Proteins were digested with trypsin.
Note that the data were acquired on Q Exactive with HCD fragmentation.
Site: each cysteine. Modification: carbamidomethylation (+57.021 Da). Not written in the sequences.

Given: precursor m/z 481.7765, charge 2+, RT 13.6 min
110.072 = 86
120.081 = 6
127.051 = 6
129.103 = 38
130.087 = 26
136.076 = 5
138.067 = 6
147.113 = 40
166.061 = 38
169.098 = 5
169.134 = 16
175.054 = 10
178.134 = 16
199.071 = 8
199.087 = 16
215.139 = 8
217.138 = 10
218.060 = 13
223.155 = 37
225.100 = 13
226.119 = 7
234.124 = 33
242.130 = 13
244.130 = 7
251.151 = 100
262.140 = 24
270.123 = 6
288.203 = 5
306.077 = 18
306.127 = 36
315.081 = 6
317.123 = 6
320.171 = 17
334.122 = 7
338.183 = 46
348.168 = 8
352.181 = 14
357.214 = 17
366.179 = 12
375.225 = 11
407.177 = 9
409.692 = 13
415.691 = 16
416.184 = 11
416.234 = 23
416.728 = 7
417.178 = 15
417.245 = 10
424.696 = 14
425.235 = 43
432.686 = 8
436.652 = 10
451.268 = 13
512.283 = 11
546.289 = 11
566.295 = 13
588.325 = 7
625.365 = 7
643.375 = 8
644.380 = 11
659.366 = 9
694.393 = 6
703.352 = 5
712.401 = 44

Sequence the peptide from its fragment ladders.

The precursor is at m/z 481.7765, its charge is 2+, and its neutral mass is 961.538 Da.

y ladder (C-terminus first), start = water + proton (19.018):
y1 147.113: +128.095 = K
y2 262.140: +115.027 = D
y3 375.225: +113.085 = L/I
y4 512.283: +137.058 = H
y5 625.365: +113.082 = L/I
y6 712.401: +87.036 = S
End of the y ladder to MH+: 250.14 = a gap that may be H + L/I (this step gives no order)

Reading from the N-terminal end, the b series starts at a proton (1.007):
b2 251.151: +250.144 = a gap that may be H + L/I (this step gives no order)
b3 338.183: +87.032 = S
b4 451.268: +113.085 = L/I
b5 588.325: +137.057 = H
Spacing between the final b ion and MH+ minus water: 356.21 = a gap that this step does not resolve

The steps fix [250.144]SLHLDK, where a mass stands for residues that they leave open. I and L are not distinguished.

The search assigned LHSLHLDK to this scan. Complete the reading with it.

The gap of 250.144 is LH, calculated 250.143.
The peptide's calculated mass is 961.535 Da.

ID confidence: 0.99
Identified fragments: 110.072 -> H immonium, 129.103 -> y(1)-H2O, 130.087 -> y(1)-NH3, 147.113 -> y(1), 223.155 -> a(2), 225.100 -> internal HS, 244.130 -> y(2)-H2O, 251.151 -> b(2), 262.140 -> y(2), 320.171 -> b(3)-H2O, 338.183 -> b(3), 357.214 -> y(3)-H2O, 366.179 -> internal HLD, 375.225 -> y(3), 416.234 -> y(7)-H2O 2+, 425.235 -> y(7) 2+, 451.268 -> b(4), 512.283 -> y(4), 588.325 -> b(5), 625.365 -> y(5), 694.393 -> y(6)-H2O, 712.401 -> y(6)